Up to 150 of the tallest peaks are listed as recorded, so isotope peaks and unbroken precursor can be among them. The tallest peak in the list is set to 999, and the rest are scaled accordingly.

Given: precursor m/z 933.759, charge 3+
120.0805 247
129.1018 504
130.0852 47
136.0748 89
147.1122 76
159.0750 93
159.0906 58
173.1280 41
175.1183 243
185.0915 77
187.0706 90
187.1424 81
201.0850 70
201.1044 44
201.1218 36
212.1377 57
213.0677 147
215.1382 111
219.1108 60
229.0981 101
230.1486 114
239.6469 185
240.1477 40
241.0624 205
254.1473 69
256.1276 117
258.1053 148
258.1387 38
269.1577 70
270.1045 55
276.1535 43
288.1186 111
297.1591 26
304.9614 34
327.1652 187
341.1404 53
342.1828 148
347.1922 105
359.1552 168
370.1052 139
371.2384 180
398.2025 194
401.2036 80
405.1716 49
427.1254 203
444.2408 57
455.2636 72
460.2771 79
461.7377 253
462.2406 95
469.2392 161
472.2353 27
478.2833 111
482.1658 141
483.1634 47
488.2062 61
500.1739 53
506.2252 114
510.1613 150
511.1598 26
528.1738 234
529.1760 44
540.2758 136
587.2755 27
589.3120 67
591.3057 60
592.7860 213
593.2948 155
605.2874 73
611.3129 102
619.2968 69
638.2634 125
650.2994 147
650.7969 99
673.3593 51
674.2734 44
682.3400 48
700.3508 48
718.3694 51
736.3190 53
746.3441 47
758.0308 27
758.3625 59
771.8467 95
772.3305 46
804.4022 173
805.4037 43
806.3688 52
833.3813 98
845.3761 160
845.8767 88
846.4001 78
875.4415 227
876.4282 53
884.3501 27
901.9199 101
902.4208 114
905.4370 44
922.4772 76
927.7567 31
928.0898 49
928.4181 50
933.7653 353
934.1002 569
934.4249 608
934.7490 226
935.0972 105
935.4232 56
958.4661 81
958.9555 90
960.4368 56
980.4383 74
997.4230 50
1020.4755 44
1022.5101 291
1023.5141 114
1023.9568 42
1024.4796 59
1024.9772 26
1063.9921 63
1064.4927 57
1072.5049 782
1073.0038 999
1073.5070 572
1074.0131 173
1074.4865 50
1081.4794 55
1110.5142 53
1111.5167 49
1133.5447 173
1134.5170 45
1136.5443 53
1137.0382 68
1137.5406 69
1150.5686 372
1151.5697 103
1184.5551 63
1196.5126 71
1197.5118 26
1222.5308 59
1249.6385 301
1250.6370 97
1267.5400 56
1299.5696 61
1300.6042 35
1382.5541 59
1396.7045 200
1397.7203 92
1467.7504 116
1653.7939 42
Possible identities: {"C[Pyro-carbamidomethyl]PEGTKPMLIFAGDDFDVTEDFRR": 0.75}
Neutral mass: 2798.255 Da
Explained peaks: 120.0805: imm F, 175.1183: y1, 213.0677: a2, 239.6469: y3(2+), 240.1477: y3(2+)+i, 241.0624: b2, 288.1186: EGT internal, 297.1591: y4(2+), 342.1828: PML internal, 370.1052: b3, 427.1254: b4, 455.2636: PMLI internal, 460.2771: y3-18, 461.7377: y7(2+), 462.2406: y7(2+)+i, 478.2833: y3, 510.1613: b5-18, 511.1598: b5-18+i, 528.1738: b5, 529.1760: b5+i, 592.7860: y9(2+), 638.2634: b6-18, 650.2994: y10(2+), 650.7969: y10(2+)+i, 736.3190: y12(2+), 771.8467: y13(2+), 806.3688: y6-17, 845.3761: y14(2+), 845.8767: y14(2+)+i, 884.3501: b8, 901.9199: y15(2+), 902.4208: y15(2+)+i, 905.4370: y7-17, 922.4772: y7, 927.7567: p-18(3+), 928.0898: p-18(3+)+i, 928.4181: p-18(3+)+2i, 933.7653: p(3+), 934.1002: p(3+)+i, 958.4661: y16(2+), 980.4383: b18-17(2+), 1020.4755: y8-17, 1063.9921: y18-17(2+), 1064.4927: y18-17(2+)+i, 1072.5049: y18(2+), 1073.0038: y18(2+)+i, 1073.5070: y18(2+)+2i, 1074.0131: y18(2+)+3i, 1110.5142: b10, 1111.5167: b10+i, 1136.5443: y19(2+), 1137.0382: y19(2+)+i, 1137.5406: y19(2+)+2i, 1184.5551: y9, 1299.5696: y10

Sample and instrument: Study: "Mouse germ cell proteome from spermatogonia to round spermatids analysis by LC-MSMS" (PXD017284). The material is from Mus musculus. Experimental condition: material: male germ cells; fraction: fraction 2. Digested with trypsin. Run on Q Exactive HF, fragmented with HCD.